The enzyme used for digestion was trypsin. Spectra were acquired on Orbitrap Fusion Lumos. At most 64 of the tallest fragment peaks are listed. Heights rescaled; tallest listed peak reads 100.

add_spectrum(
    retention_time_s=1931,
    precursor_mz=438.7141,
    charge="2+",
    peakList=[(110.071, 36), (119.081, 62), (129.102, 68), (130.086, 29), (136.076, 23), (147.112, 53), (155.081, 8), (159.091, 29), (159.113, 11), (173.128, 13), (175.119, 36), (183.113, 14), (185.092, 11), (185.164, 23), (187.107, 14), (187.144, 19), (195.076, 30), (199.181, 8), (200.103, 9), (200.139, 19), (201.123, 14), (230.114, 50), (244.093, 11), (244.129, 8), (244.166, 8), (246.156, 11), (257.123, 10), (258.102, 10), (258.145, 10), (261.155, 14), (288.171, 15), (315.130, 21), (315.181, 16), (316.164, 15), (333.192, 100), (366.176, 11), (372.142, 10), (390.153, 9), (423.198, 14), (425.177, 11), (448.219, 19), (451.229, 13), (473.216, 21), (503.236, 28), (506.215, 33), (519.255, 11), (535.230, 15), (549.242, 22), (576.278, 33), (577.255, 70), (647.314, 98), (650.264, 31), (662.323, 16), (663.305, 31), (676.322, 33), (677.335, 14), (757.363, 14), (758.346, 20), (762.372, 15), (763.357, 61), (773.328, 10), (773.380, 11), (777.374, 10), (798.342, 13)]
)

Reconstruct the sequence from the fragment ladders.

Neutral precursor mass: 875.414 Da, from m/z 438.7141 at charge 2+.

y series, read from the C-terminus, starting from water plus a proton (19.018):
y1 147.112: +128.094 = K
y2 333.192: +186.080 = W
y3 448.219: +115.027 = D
y4 519.255: +71.036 = A
y5 576.278: +57.023 = G
y6 647.314: +71.036 = A
Intact peptide (MH+) less the final y ion: 229.11 = tentatively Q + T, order unknown

Partial sequence: [gap 229.11]AGADWK.

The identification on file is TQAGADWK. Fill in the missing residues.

The gap of 229.11 is TQ, calculated 229.106.
The whole peptide comes to 875.414 Da, against 875.414 measured.

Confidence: 99%
Annotated peaks:
147.112,y(1)
333.192,y(2)
448.219,y(3)
519.255,y(4)
576.278,y(5)
647.314,y(6)
230.114,b(2)
129.102,y(1)-H2O
130.086,y(1)-NH3
315.181,y(2)-H2O
316.164,y(2)-NH3
757.363,y(7)-H2O
758.346,y(7)-NH3
200.103,int. AGA
244.093,int. GAD
257.123,int. QAG
315.130,int. AGAD
159.091,Imm-W